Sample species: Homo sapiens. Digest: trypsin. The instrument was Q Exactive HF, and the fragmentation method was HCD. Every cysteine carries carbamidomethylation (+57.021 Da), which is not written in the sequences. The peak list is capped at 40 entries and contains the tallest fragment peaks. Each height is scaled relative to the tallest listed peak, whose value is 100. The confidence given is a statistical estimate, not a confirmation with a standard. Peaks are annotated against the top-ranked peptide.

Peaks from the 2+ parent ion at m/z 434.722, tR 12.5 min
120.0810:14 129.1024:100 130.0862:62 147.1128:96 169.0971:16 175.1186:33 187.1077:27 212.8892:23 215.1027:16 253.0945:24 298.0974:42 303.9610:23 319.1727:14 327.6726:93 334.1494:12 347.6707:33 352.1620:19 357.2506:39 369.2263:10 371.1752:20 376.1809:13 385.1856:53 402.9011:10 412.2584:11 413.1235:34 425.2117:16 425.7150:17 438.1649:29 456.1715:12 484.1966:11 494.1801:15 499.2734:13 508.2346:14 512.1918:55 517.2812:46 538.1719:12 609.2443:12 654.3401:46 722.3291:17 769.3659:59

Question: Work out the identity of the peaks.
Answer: y1-H2O+ (129.1024) | y1-NH3+ (130.0862) | y1+ (147.1128) | a2+ (187.1077) | b2+ (215.1027) | internal DH (253.0945) | internal HC (298.0974) | y5++ (327.6726) | b3-H2O+ (334.1494) | b3+ (352.1620) | y3+ (357.2506) | internal CPI (371.1752) | y6-H2O++ (376.1809) | y6++ (385.1856) | internal DHC (413.1235) | prec-H2O++ (425.7150) | a4+ (484.1966) | b4-H2O+ (494.1801) | y4-H2O+ (499.2734) | internal HCPI (508.2346) | b4+ (512.1918) | y4+ (517.2812) | b5+ (609.2443) | y5+ (654.3401) | b6+ (722.3291) | y6+ (769.3659)

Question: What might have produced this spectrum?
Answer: VDHCPIK - 99%